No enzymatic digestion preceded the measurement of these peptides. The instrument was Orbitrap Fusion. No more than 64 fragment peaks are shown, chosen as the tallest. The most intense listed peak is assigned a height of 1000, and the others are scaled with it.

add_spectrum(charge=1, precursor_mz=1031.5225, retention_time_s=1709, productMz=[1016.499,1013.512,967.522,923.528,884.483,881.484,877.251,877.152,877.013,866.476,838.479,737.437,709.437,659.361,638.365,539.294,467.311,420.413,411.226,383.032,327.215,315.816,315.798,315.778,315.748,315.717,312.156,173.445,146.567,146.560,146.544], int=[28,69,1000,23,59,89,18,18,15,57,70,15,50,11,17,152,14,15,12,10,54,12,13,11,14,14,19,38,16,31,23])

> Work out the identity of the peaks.
precursor-CH4SO at 967.522, b_5 at 539.294, a_8 at 838.479, precursor-H2O at 1013.512, b_8 at 866.476, b_3 at 327.215, a_7 at 709.437, b_6 at 638.365, b_7 at 737.437

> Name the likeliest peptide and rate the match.
VARPDVVEM(ox) - 99%

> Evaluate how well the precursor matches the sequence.
Computed m/z 1031.5190, giving +3.4 ppm error.